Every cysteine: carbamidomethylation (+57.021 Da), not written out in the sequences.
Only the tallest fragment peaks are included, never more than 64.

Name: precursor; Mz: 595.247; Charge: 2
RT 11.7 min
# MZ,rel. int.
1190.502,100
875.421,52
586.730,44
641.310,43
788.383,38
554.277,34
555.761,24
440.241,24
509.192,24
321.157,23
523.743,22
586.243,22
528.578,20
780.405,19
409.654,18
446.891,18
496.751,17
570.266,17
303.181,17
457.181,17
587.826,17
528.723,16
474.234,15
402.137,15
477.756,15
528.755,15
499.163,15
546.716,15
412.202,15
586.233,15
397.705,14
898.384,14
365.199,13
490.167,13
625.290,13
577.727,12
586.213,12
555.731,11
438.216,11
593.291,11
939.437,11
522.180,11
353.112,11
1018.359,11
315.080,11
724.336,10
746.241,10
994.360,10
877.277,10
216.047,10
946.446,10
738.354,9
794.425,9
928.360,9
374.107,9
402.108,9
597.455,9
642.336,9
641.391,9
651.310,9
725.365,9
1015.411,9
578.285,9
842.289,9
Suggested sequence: Y(ph)ASFSNHQR, confident
Matched intensity: 31%
Backbone bonds with an ion: 7 of 8
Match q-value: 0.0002
Protein match: Zinc finger protein 814 (ZNF814, B7Z6K7)
Precursor neutral mass: 1188.479 Da
Order taken from the database: Q8-R9
Ion assignments:
303.18 y2+
440.24 y3+
554.28 y4+
641.31 y5+
321.16 y5++
788.38 y6+
875.42 y7+
438.22 y7++
946.45 y8+
315.08 b2+
402.11 b3+
374.11 a3+
586.23 precursor-H2O++
586.73 precursor-NH3++

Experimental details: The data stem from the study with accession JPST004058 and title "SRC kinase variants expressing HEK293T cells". The sample comes from Homo sapiens. Sample details: strain: HEK293T; material: cell lysate; extract: TiO2 phosphopeptide enrichment. enzyme=trypsin.